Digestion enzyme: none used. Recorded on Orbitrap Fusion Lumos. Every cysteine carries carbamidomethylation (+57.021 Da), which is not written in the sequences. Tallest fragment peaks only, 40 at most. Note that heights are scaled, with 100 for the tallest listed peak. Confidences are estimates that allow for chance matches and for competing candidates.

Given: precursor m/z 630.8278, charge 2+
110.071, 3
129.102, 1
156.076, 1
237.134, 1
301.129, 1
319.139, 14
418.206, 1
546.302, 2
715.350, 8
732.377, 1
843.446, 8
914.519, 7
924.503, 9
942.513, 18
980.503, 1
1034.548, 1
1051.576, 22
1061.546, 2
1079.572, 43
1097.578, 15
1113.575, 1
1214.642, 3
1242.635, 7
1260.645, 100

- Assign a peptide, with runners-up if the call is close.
  FPRAQDKVHY - 0.99

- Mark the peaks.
  precursor (1260.645) | b9 (1079.572) | a9 (1051.576) | b8 (942.513) | y2 (319.139) | b8-H2O (924.503) | b7 (843.446) | b6 (715.350) | a8 (914.519) | immonium H (110.071) | y4 (546.302) | y2-H2O (301.129) | y3 (418.206) | y9 (1113.575) | internal-VH (237.134)

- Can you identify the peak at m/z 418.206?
  m/z 418.206 is y3: the last 3 residues (VHY), charge 1+.

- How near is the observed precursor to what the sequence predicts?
  The error is 0.0 ppm, given a calculated m/z of 630.8278.